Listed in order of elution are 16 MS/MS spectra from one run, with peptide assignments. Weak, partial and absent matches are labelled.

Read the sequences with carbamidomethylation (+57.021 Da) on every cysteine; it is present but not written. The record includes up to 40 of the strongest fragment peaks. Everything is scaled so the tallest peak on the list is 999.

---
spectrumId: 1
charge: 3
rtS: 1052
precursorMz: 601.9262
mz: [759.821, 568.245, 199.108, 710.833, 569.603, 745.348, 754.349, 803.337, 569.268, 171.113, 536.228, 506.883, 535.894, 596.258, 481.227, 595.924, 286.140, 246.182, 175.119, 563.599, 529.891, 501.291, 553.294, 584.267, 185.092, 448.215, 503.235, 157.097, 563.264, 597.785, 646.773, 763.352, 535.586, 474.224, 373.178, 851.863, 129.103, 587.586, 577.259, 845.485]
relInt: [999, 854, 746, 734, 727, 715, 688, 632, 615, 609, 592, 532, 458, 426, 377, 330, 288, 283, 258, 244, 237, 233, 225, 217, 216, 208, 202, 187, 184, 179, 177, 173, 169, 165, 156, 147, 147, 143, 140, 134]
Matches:
  TPSPES(+79.97)HRSPAEGSER: 65%
  TPSPESHRS(+79.97)PAEGSER: 35%
Protein: Microtubule-associated protein 1S (MAP1S, Q66K74)
Organism: Homo sapiens
Measured neutral mass: 1802.757 Da
Ions assigned, taking the likeliest candidate: 175.119 y1, 448.215 y4, 577.259 y5, 745.348 y7, 373.178 y7++, 646.773 y11++, 759.821 y13++, 506.883 y13+++, 803.337 y14++, 535.894 y14+++, 851.863 y15++, 568.245 y15+++, 199.108 b2, 286.140 b3, 597.785 y11-H3PO4++, 710.833 y13-H3PO4++, 754.349 y14-H3PO4++, 481.227 b9-H3PO4++, 171.113 a2, 569.268 parent-H3PO4+++, 595.924 parent-H2O+++, 157.097 internal PS-CO, 185.092 internal PS, 536.228 y14+++ 13C, 569.603 parent-H3PO4+++ 13C, 596.258 parent-H2O+++ 13C

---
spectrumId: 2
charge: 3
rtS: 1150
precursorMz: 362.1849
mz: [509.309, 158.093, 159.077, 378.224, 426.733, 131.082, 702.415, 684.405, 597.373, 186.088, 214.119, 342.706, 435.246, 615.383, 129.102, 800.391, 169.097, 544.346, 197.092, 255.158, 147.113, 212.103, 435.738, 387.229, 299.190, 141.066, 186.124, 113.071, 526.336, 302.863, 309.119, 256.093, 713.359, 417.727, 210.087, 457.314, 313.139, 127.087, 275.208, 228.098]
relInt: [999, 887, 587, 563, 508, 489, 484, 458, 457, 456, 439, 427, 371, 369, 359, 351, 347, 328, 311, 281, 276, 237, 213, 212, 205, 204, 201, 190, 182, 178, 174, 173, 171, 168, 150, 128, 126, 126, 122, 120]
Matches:
  VNASASS(+79.97)LKK: 85%
  VNASAS(+79.97)SLKK: 15%
Elemental formula: C42H78N13O18P
Calculated mass: 1083.5325 Da
Explained intensity: 29%
Protein: Fascin (FSCN1, Q16658)
Organism: Homo sapiens
Measured neutral mass: 1083.533 Da
Ions assigned, taking the likeliest candidate: 147.113 y1, 275.208 y2, 713.359 y6, 800.391 y7, 214.119 b2, 129.102 y1-H2O, 457.314 y4-H3PO4, 544.346 y5-H3PO4, 615.383 y6-H3PO4, 702.415 y7-H3PO4, 387.229 y8-H3PO4++, 197.092 b2-NH3, 186.124 a2

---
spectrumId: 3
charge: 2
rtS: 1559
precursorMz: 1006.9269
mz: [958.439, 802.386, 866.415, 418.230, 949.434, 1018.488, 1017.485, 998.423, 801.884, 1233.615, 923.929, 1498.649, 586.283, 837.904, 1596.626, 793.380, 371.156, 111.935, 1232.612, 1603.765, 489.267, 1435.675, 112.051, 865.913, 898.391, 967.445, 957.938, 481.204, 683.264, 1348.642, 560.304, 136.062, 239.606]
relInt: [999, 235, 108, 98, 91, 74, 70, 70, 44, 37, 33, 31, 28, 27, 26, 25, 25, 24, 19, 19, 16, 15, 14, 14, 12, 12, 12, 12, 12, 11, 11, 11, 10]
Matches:
  S(+79.97)DGAPASDSKPGSSEAAPSSK: 90%
Elemental formula: C77H126N23O38P
Calculated mass: 2011.8372 Da
Explained intensity: 18%
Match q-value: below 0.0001
Protein: Brain acid soluble protein 1 (BASP1, P80723)
Organism: Homo sapiens
Measured neutral mass: 2011.839 Da
Ions assigned: 418.230 y4, 489.267 y5, 560.304 y6, 1017.485 y11, 1232.612 y13, 801.884 y17++, 865.913 y19++, 481.204 b6-H3PO4, 683.264 b8-H3PO4, 898.391 b10-H3PO4, 957.938 parent-H3PO4++, 1018.488 y11 13C

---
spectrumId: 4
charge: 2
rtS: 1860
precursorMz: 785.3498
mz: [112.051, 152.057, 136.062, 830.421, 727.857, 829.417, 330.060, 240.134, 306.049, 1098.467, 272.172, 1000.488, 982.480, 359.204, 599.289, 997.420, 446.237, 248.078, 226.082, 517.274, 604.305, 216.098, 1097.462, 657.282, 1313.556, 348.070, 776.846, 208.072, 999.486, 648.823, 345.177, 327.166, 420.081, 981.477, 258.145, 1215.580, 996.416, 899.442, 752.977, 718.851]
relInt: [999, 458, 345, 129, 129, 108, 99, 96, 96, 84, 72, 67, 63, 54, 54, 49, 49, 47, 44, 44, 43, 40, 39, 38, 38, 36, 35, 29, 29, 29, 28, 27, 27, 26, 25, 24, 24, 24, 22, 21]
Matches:
  ASVSQTS(+79.97)PQSASSPR: 95%
Elemental formula: C59H101N20O28P
Calculated mass: 1568.6832 Da
Explained intensity: 17%
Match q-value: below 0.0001
Protein: RB1-inducible coiled-coil protein 1 (RB1CC1, Q8TDY2)
Organism: Homo sapiens
Measured neutral mass: 1568.685 Da
Ions assigned: 272.172 y2, 359.204 y3, 446.237 y4, 517.274 y5, 604.305 y6, 829.417 y8, 996.416 y9, 1097.462 y10, 258.145 b3, 345.177 b4, 999.486 y10-H3PO4, 240.134 b3-H2O, 327.166 b4-H2O

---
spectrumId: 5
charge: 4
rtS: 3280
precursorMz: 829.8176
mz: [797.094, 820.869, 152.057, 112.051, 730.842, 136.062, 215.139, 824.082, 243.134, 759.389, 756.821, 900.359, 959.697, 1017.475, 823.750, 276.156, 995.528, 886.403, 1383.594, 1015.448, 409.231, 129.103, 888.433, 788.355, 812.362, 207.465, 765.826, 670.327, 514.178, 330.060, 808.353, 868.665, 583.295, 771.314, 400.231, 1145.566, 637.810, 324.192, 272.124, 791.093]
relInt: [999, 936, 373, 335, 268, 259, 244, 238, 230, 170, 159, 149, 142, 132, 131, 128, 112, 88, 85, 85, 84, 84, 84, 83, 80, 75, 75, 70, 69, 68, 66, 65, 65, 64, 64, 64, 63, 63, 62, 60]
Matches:
  ELVGDTGS(+79.97)QEGDHEPS(+79.97)GSETEEDTSSSPHR: 10%
  ELVGDTGS(+79.97)QEGDHEPSGS(+79.97)ETEEDTSSSPHR: 10%
  ELVGDTGSQEGDHEPS(+79.97)GS(+79.97)ETEEDTSSSPHR: 10%
  ELVGDT(+79.97)GSQEGDHEPS(+79.97)GSETEEDTSSSPHR: 5%
Measured neutral mass: 3315.241 Da
Ions assigned, taking the likeliest candidate: 409.231 y3, 583.295 y5, 670.327 y6, 886.403 y8, 1015.448 y9, 243.134 b2, 324.192 b3-H2O, 215.139 a2

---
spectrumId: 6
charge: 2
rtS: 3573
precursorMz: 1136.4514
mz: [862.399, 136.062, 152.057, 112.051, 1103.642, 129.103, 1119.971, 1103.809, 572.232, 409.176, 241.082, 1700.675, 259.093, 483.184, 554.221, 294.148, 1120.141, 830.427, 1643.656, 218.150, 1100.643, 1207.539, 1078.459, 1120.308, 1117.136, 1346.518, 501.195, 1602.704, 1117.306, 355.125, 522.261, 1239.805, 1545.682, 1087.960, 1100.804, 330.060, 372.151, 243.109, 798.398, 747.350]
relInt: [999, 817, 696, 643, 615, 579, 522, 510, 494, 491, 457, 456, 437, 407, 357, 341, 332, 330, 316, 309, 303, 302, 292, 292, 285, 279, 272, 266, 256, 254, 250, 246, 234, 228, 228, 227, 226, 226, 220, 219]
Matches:
  EENQAGPEATTS(+79.97)DPQDLDM(+15.99)K: 55%
  EENQAGPEATT(+79.97)SDPQDLDM(+15.99)K: 20%
  EENQAGPEAT(+79.97)TSDPQDLDM(+15.99)K: 15%
Protein: Paralemmin-1 (PALM, O75781)
Organism: Homo sapiens
Measured neutral mass: 2270.888 Da
Ions assigned, taking the likeliest candidate: 294.148 y2, 409.176 y3, 522.261 y4, 862.399 y7, 1346.518 y11, 1643.656 y14, 1700.675 y15, 259.093 b2, 501.195 b4, 572.232 b5, 129.103 y1-H2O, 798.398 y7-CH4SO, 1545.682 y14-H3PO4, 1602.704 y15-H3PO4, 241.082 b2-H2O, 355.125 b3-H2O, 483.184 b4-H2O, 554.221 b5-H2O, 243.109 internal NQ, 372.151 internal ENQ

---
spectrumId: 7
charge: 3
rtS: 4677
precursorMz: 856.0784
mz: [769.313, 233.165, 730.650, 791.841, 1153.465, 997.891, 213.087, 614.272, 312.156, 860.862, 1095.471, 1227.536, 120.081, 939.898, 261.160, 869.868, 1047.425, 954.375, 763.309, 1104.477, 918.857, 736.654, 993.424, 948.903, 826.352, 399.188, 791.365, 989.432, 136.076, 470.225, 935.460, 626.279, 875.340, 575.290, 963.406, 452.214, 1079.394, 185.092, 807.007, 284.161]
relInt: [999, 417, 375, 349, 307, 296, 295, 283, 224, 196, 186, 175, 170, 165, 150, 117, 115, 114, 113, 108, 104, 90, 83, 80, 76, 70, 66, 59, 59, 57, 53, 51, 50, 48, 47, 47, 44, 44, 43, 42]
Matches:
  KT(+79.97)PVKEPNSENVDISSGGGVTGWK: 45%
  KTPVKEPNS(+79.97)ENVDISSGGGVTGWK: 10%
Measured neutral mass: 2565.213 Da
Ions assigned, taking the likeliest candidate: 935.460 y10

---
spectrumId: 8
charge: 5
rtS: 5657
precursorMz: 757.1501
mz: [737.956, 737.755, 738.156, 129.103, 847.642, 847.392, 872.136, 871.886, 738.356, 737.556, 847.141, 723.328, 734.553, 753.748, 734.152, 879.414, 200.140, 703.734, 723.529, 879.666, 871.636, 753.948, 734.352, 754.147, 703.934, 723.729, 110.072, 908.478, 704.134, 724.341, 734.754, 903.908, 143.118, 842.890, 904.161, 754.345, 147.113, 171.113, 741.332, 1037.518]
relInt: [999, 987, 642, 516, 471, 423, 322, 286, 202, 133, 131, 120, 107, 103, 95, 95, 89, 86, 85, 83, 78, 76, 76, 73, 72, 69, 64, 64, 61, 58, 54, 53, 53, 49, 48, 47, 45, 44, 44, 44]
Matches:
  VAKPDLVHQEAVDKEESY(+79.97)ESSGEHESLTMESLK: 25%
  VAKPDLVHQEAVDKEES(+79.97)YESSGEHESLTMESLK: 15%
  VAKPDLVHQEAVDKEESYES(+79.97)SGEHESLTMESLK: 15%
Measured neutral mass: 3780.714 Da
Ions assigned, taking the likeliest candidate: 147.113 y1, 908.478 y8, 1037.518 y9, 724.341 y13++, 171.113 b2, 129.103 y1-H2O, 143.118 a2, 737.556 parent-H3PO4^5, 753.748 parent-NH3^5, 110.072 immonium H, 753.948 parent-NH3^5 13C, 754.147 parent-NH3^5 13C2, 754.345 parent-NH3^5 13C3

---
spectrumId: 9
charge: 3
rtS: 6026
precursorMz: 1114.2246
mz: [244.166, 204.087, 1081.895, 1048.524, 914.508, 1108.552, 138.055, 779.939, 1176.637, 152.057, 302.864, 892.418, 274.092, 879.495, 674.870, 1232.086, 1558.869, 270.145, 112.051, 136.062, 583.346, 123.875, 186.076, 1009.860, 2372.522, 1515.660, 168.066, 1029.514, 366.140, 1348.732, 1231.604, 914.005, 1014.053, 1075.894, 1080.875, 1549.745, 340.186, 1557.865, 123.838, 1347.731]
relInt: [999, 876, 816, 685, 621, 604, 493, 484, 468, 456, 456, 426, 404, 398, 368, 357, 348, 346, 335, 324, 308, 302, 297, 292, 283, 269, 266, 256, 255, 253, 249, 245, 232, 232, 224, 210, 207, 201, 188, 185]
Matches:
  TPGPPSAQSS(+79.97)PIDAQPATPLPQKDPAQPLEPK: 25%
  T(+79.97)PGPPSAQSSPIDAQPATPLPQKDPAQPLEPK: 20%
  TPGPPSAQS(+79.97)SPIDAQPATPLPQKDPAQPLEPK: 10%
Measured neutral mass: 3339.652 Da
Ions assigned, taking the likeliest candidate: 244.166 y2, 583.346 y5, 879.495 y8, 1347.731 y12, 1557.865 y14, 914.005 y17++, 892.418 b10-H3PO4, 1108.552 parent-NH3+++, 270.145 internal PAT, 340.186 internal PLE, 1348.732 y12 13C, 1558.869 y14 13C

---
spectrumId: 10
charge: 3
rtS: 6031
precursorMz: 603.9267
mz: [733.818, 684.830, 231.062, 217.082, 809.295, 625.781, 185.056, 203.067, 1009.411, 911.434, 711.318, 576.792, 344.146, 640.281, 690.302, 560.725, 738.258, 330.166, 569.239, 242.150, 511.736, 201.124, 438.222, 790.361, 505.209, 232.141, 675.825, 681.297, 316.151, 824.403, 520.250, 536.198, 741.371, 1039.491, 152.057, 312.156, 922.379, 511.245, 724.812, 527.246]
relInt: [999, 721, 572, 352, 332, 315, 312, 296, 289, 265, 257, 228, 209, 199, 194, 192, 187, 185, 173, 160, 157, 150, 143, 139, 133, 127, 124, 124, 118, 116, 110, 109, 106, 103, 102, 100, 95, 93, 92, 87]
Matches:
  DDISEIQSLASDHS(+79.97)GR: 99%
Elemental formula: C69H113N22O33P
Calculated mass: 1808.7578 Da
Explained intensity: 91%
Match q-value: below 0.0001
Protein: Tight junction protein 1 (TJP1, Q07157)
Organism: Homo sapiens
Measured neutral mass: 1808.758 Da
Ions assigned: 232.141 y2, 536.198 y4, 738.258 y6, 809.295 y7, 922.379 y8, 1009.411 y9, 505.209 y9++, 569.239 y10++, 625.781 y11++, 690.302 y12++, 733.818 y13++, 790.361 y14++, 527.246 y14+++, 231.062 b2, 344.146 b3, 438.222 y4-H3PO4, 640.281 y6-H3PO4, 711.318 y7-H3PO4, 824.403 y8-H3PO4, 911.434 y9-H3PO4, 1039.491 y10-H3PO4, 520.250 y10-H3PO4++, 560.725 y10-NH3++, 576.792 y11-H3PO4++, 681.297 y12-H2O++, 684.830 y13-H3PO4++, 724.812 y13-H2O++, 741.371 y14-H3PO4++, 203.067 a2, 316.151 a3, 201.124 internal IS, 217.082 internal SE, 242.150 internal IQ, 312.156 internal ISE-H2O, 330.166 internal ISE

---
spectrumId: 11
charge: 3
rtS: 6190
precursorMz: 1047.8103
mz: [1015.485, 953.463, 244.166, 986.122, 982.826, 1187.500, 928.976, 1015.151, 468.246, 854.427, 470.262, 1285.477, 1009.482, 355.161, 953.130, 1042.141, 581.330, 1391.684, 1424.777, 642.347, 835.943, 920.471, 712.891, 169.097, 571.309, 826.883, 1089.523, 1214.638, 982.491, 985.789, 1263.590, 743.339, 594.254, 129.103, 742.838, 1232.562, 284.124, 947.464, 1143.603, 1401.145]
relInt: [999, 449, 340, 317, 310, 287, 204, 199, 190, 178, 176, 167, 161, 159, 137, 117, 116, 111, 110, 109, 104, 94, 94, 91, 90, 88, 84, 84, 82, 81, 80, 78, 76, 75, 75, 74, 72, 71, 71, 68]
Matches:
  S(+79.97)VVNSPHHSTQSDTCPLAQEEILEINR: 40%
  SVVNS(+79.97)PHHSTQSDTCPLAQEEILEINR: 15%
Measured neutral mass: 3140.409 Da
Ions assigned, taking the likeliest candidate: 1143.603 y9, 1214.638 y10, 1424.777 y12, 712.891 y12++, 169.097 b2-H3PO4, 1015.151 parent-H3PO4+++, 1042.141 parent-NH3+++

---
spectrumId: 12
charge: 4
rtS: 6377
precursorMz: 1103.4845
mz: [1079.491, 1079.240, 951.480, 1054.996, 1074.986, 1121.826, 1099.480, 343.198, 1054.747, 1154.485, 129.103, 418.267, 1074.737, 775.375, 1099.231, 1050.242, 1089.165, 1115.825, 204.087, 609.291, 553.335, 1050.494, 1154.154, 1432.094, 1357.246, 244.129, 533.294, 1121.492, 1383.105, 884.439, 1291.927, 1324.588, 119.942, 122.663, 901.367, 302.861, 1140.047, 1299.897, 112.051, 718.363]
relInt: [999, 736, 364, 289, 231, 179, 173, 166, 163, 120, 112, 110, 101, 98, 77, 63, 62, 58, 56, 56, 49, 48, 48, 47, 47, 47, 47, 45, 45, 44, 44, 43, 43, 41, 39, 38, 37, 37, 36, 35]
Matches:
  KDVPLGPEDPKEEDGSFDYSDEDNKPLQGS(+79.97)QTS(+79.97)LDGTIK: 10%
  KDVPLGPEDPKEEDGSFDYS(+79.97)DEDNKPLQGSQTS(+79.97)LDGTIK: 10%
  KDVPLGPEDPKEEDGS(+79.97)FDYSDEDNKPLQGSQTS(+79.97)LDGTIK: 5%
  KDVPLGPEDPKEEDGSFDYS(+79.97)DEDNKPLQGS(+79.97)QTSLDGTIK: 5%
Measured neutral mass: 4409.909 Da
Ions assigned, taking the likeliest candidate: 418.267 y4, 533.294 y5, 1154.154 y30+++, 244.129 b2, 343.198 b3, 553.335 b5, 951.480 b9, 775.375 b14++, 129.103 y1-H2O, 1099.231 parent-NH3++++, 1099.480 parent-NH3++++ 13C, 1154.485 y30+++ 13C

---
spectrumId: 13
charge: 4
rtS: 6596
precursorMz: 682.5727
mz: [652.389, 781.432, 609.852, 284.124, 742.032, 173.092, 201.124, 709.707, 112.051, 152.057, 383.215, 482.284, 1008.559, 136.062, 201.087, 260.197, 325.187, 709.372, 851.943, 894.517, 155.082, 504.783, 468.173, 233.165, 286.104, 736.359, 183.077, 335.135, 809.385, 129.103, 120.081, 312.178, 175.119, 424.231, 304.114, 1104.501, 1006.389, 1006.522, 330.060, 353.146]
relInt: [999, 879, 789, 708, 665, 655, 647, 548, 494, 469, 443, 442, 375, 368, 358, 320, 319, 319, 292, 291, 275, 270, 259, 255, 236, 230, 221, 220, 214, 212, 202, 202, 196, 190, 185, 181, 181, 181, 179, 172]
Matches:
  EATSDPSRT(+79.97)PEEEPLNLEGLVAHR: 35%
  EATSDPS(+79.97)RTPEEEPLNLEGLVAHR: 30%
  EATS(+79.97)DPSRTPEEEPLNLEGLVAHR: 15%
  EAT(+79.97)SDPSRTPEEEPLNLEGLVAHR: 15%
Protein: Tensin-1 (TNS1, Q9HBL0)
Organism: Homo sapiens
Measured neutral mass: 2726.262 Da
Ions assigned, taking the likeliest candidate: 175.119 y1, 312.178 y2, 383.215 y3, 482.284 y4, 652.389 y6, 781.432 y7, 894.517 y8, 1008.559 y9, 504.783 y9++, 609.852 y11++, 851.943 y15++, 742.032 y19+++, 809.385 y21+++, 201.087 b2, 183.077 b2-H2O, 284.124 b3-H2O, 173.092 a2, 286.104 internal TSD-H2O, 304.114 internal TSD, 325.187 internal PLN

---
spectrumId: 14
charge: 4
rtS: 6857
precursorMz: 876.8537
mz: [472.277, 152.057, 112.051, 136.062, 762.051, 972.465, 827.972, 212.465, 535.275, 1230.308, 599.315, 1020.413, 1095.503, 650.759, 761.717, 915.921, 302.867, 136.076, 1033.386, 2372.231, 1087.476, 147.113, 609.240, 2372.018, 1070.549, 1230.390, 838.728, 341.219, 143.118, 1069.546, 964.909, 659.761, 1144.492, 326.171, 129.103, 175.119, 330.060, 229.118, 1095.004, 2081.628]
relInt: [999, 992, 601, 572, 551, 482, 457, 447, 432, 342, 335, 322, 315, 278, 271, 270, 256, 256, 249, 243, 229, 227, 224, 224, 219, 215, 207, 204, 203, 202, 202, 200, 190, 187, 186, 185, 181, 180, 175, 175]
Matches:
  GPAES(+79.97)PDEGITTTEGEGECEQT(+79.97)PEELEPVEK: 30%
  GPAES(+79.97)PDEGITT(+79.97)TEGEGECEQTPEELEPVEK: 10%
  GPAES(+79.97)PDEGIT(+79.97)TTEGEGECEQTPEELEPVEK: 10%
  GPAES(+79.97)PDEGITTT(+79.97)EGEGECEQTPEELEPVEK: 5%
Measured neutral mass: 3503.386 Da
Ions assigned, taking the likeliest candidate: 147.113 y1, 472.277 y4, 1069.546 y9, 535.275 y9++, 1020.413 y17++, 1033.386 b10, 129.103 y1-H2O, 1070.549 y9 13C

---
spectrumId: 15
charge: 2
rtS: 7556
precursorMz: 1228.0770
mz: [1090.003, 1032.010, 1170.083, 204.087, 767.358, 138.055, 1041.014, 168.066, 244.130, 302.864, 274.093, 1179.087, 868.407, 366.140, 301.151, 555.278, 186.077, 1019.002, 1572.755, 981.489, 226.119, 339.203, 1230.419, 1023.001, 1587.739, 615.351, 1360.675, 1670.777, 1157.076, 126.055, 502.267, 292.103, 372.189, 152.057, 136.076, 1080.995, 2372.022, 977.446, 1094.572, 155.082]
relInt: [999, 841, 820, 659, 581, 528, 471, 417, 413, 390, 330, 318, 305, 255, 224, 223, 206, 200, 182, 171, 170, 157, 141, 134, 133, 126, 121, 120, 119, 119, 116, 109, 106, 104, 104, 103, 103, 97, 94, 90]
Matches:
  YLPGAITS(+79.97)PDEHILTPDSSFSK: 65%
  YLPGAIT(+79.97)SPDEHILTPDSSFSK: 25%
Protein: Microtubule-associated protein 1A (MAP1A, P78559)
Organism: Homo sapiens
Measured neutral mass: 2454.139 Da
Ions assigned, taking the likeliest candidate: 555.278 y5, 767.358 y7, 868.407 y8, 981.489 y9, 1094.572 y10, 1360.675 y12, 1572.755 y14, 977.446 y17++, 1090.003 y20++, 502.267 b5, 615.351 b6, 1587.739 b14, 1041.014 y20-H3PO4++, 1080.995 y20-H2O++, 1670.777 b15-H2O, 1179.087 parent-H3PO4++, 226.119 internal PGA, 339.203 internal LPGA, 136.076 immonium Y

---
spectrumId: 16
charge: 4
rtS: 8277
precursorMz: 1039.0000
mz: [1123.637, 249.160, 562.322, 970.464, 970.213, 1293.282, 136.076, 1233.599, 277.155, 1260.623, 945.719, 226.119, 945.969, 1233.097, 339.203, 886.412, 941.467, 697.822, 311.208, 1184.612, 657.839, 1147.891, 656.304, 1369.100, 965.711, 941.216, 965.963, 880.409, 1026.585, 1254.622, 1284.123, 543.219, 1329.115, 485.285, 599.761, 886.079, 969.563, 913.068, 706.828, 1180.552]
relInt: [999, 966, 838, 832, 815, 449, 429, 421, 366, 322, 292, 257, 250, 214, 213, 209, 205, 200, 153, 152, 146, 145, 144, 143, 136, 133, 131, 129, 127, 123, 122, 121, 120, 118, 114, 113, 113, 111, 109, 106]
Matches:
  YLPGAITS(+79.97)PDEHILTPDSSFSKS(+79.97)PESLPGPALEDIAIK: 20%
  YLPGAITSPDEHILT(+79.97)PDSSFSKS(+79.97)PESLPGPALEDIAIK: 5%
Measured neutral mass: 4151.971 Da
Ions assigned, taking the likeliest candidate: 969.563 y9, 485.285 y9++, 1026.585 y10, 1123.637 y11, 562.322 y11++, 1233.097 y23++, 277.155 b2, 249.160 a2, 226.119 internal PGA, 339.203 internal LPGA, 136.076 immonium Y, 1233.599 y23++ 13C

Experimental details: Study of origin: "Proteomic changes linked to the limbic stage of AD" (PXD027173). The sample is from Homo sapiens. Cryostat sections lysed in SDS/DTT, alkylated, ethanol precipitated; lysines chemically acetylated with NAS-d3 for global/acetylome, or Fe(III)-IMAC phosphopeptide enrichment; tryptic digestion; nanoLC C18 on Q Exactive HF-X, top20 or top15 DDA. Conditions of this sample: material: brain tissue, entorhinal cortex; clinical group: Alzheimer's disease (Braak stage III-IV); extract: Fe(III)-IMAC phosphopeptide enrichment. The proteins were cleaved with trypsin. MS/MS fragmentation: HCD.